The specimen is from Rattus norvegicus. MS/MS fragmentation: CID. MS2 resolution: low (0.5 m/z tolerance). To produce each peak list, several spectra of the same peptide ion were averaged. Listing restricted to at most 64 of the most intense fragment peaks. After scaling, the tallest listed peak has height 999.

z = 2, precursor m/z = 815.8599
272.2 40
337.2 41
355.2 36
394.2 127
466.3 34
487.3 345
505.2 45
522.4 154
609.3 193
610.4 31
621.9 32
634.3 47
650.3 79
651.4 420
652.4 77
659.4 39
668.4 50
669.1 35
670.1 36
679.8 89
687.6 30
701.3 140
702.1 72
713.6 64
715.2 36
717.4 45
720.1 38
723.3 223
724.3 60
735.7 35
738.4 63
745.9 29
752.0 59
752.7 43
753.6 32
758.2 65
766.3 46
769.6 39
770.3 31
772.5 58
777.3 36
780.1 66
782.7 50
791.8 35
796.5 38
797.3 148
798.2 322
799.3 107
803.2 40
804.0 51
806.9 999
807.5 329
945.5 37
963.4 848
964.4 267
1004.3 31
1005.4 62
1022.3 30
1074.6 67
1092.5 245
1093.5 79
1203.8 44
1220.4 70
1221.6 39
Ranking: {"QGPQQEPQESQC(+57.02)SK": "very strong"}
Modified residues: carbamidomethylation on C12
Molecular formula: C64H103N21O27S
Calculated mass: 1629.7053 Da
Bond coverage: 6 of 13
Order taken from the database: P3-Q5, P7-Q8, S10-K14
Peak identities:
m/z 394.2: y3 or b4-NH3
m/z 505.2: y4-NH3
m/z 522.4: y4 or b5-NH3
m/z 609.3: y5
m/z 610.4: y5 13C
m/z 650.3: b6-H2O
m/z 651.4: b6-NH3
m/z 652.4: b6-NH3 13C
m/z 668.4: b6
m/z 723.3: y12++
m/z 738.4: y6
m/z 752.0: y13++
m/z 806.9: parent-H2O++
m/z 945.5: y8-H2O
m/z 963.4: y8
m/z 964.4: y8 13C
m/z 1005.4: b9-NH3
m/z 1092.5: y9
m/z 1093.5: y9 13C